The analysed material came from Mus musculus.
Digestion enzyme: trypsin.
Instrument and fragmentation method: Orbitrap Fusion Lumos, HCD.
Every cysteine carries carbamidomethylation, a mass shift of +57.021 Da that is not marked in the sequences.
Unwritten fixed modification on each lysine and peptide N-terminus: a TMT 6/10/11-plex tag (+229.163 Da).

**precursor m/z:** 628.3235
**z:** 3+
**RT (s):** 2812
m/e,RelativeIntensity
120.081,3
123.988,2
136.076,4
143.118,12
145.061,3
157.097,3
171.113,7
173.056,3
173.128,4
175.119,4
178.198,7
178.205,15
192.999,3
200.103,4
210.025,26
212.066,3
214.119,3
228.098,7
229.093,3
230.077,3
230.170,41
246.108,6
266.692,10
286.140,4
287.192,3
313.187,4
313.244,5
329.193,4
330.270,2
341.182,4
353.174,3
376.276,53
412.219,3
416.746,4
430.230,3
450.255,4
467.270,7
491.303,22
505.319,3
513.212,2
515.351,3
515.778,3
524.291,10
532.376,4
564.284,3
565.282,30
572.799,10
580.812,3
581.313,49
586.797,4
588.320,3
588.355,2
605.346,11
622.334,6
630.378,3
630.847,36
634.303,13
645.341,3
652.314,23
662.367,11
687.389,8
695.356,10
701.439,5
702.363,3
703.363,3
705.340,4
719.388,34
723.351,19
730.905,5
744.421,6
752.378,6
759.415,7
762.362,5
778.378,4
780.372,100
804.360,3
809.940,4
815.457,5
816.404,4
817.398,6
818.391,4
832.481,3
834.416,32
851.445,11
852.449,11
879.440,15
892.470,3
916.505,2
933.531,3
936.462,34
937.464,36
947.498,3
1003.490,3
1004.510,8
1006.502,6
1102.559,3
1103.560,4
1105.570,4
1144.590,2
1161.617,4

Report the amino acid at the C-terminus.
Lysine, symbol K.

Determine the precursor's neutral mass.
Neutral mass = 3 × (m/z − 1.00728) = 1881.949 Da.

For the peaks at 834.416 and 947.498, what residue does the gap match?
The distance between the peaks is 113.082, which fits the residue mass of leucine or isoleucine (L/I), 113.084.

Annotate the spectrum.
376.276 -> y1 | 491.303 -> y2 | 605.346 -> y3 | 662.367 -> y4 | 719.388 -> y5 | 834.416 -> y6 | 947.498 -> y7 | 580.812 -> y10^2 | 287.192 -> b1 | 450.255 -> b2 | 565.282 -> b3 | 652.314 -> b4 | 723.351 -> b5 | 780.372 -> b6 | 879.440 -> b7 | 936.462 -> b8 | 588.320 -> y3-NH3 | 645.341 -> y4-NH3 | 702.363 -> y5-NH3 | 816.404 -> y6-H2O | 634.303 -> b4-H2O | 705.340 -> b5-H2O | 762.362 -> b6-H2O | 695.356 -> a5 | 752.378 -> a6 | 851.445 -> a7 | 143.118 -> internal GL-CO | 145.061 -> internal DG-CO | 157.097 -> internal GV | 171.113 -> internal GL | 173.056 -> internal DG | 214.119 -> internal GVG | 229.093 -> internal GGN | 230.077 -> internal ND | 286.140 -> internal GLD | 136.076 -> immonium Y | 230.170 -> intact tag | 852.449 -> a7 isotope | 937.464 -> b8 isotope

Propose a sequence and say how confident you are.
GYDSAGVGLDGGNDK - 99%